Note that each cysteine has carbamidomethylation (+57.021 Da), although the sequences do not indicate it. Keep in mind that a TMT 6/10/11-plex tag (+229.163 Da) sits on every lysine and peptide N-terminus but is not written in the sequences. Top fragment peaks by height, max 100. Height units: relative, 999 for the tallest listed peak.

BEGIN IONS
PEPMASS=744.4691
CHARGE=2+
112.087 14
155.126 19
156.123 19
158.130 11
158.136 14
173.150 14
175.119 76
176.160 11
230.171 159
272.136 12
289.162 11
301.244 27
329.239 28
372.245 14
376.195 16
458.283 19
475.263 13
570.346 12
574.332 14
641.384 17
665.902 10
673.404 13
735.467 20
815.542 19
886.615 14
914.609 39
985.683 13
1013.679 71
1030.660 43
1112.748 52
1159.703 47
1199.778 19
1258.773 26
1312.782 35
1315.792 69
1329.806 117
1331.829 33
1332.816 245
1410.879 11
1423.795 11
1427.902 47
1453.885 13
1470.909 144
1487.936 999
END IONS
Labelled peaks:
ion	m/z
y1	175.12
y2	289.16
y3	376.20
y4	475.26
y5	574.33
y6	673.40
y7	1030.66
y8	1159.70
b1	329.24
b2	458.28
b3	815.54
b4	914.61
b5	1013.68
b6	1112.75
b7	1199.78
y2-NH3	272.14
a1	301.24
a4	886.62
a5	985.68
precursor-H2O(2+)	735.47
precursor	1487.94
imm. R-NH3	112.09
intact tag	230.17
Leading candidate: VEKVVVSNR - firm, 99%
Modified residues: only the fixed ones | Formula: C60[13C]8H120N16[15N]2O18 | Error: -0.0 ppm | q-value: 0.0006 | From protein: Heat shock protein HSP 90-alpha (HSP90AA1, P07900) | Protein positions: 583-591 | Measured neutral mass: 1486.924 Da | Order taken from the database: none

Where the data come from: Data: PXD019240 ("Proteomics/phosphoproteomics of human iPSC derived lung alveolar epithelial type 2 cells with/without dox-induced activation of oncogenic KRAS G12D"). Sample organism: Homo sapiens. Tryptic digestion, TMT 10-plex labelling of eight samples, pooling, basic reversed-phase HPLC into 12 fractions; each fraction analysed directly for proteome and after phosphopeptide enrichment; HCD on Q Exactive HF-X; MaxQuant/Andromeda peak lists. The sample: strain: iPSC line with NKX2-1 GFP and SFTPC tdTomato reporters; material: iPSC-derived alveolar epithelial type 2 cells; genotype: doxycycline-inducible KRAS G12D in AAVS1; extract: whole proteome; tmt mix: doxycycline vs vehicle. The proteins underwent trypsin digestion. Instrument | Q Exactive HF-X. Where isotope peaks gave a fragment's charge, it was converted to its singly charged m/z.